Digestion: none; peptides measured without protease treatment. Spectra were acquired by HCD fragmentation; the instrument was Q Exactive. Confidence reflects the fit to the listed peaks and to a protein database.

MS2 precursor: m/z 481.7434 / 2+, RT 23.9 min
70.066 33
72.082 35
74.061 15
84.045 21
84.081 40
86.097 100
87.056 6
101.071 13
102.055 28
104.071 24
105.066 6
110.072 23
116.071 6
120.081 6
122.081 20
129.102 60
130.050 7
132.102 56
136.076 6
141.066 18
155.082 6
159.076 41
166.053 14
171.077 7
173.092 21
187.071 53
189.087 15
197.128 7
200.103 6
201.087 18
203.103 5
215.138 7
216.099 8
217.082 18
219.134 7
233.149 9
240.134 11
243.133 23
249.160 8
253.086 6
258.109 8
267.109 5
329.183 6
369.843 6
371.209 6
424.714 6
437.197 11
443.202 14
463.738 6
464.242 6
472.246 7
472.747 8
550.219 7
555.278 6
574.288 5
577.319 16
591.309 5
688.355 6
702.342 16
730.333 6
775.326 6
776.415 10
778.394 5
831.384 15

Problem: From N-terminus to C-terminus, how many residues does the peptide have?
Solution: 9 residues.

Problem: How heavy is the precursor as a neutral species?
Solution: 961.472 Da = 2 × (m/z − 1.00728).

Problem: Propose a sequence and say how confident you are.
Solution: KEASTGQEL
Estimated confidence: probable, 85%

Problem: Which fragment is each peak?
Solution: 74.061 imm(T) | 84.045 imm(E-H2O) | 84.081 imm(K-NH3) | 86.097 imm(L/I) | 101.071 imm(Q) | 102.055 imm(E) | 132.102 y1 | 240.134 b2-H2O | 243.133 y2-H2O | 329.183 b3 | 574.288 b6 | 702.342 b7 | 831.384 b8
Likely co-fragmented peptide: GEAQSKETL (2+, m/z 481.74): 187.071 b2 | 233.149 y2 | 258.109 b3 | 577.319 y5 | 730.333 b7 | 776.415 y7